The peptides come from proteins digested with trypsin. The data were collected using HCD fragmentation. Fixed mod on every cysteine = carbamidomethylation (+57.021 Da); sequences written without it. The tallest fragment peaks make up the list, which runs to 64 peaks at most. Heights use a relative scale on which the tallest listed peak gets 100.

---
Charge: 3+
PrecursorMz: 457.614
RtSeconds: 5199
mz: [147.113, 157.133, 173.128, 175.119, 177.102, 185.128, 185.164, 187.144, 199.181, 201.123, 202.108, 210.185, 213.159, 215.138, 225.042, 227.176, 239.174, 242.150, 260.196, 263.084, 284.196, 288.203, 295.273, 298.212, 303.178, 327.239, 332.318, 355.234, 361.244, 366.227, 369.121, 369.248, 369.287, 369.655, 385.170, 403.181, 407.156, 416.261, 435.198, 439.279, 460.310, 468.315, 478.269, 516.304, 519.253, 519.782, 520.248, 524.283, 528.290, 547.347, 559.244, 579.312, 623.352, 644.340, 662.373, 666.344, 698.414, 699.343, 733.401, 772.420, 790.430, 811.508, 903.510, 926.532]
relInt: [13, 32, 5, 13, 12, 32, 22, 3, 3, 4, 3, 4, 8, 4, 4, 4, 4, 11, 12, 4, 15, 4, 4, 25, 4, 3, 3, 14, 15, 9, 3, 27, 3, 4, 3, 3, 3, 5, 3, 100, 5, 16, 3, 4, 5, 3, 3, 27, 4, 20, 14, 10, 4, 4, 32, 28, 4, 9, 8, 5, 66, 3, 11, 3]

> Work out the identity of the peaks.
147.113: y1 +K
260.196: y2 +L
361.244: y3 +T
460.310: y4 +V
547.347: y5 +S
662.373: y6 +D
733.401: y7 +A
790.430: y8 +G
903.510: y9 +I
185.128: b2 +AL
298.212: b3 +L
369.248: b4 +A
468.315: b5 +V
772.420: y8-H2O
157.133: a2
173.128: internal VT-CO
185.164: internal VI-CO
187.144: internal TL-CO
199.181: internal LL-CO
201.123: internal VT
213.159: internal VI
215.138: internal TL
227.176: internal LL
242.150: internal IGA
284.196: internal LAV
403.181: internal DSVT

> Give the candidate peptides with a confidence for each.
ALLAVIGADSVTLK - 99%

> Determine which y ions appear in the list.
y1, y2, y3, y4, y5, y6, y7, y8 and y9.

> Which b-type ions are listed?
b2, b3, b4 and b5.

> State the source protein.
U3 small nucleolar RNA-associated protein 6 homolog (UTP6, Q9NYH9), residues 464 to 477.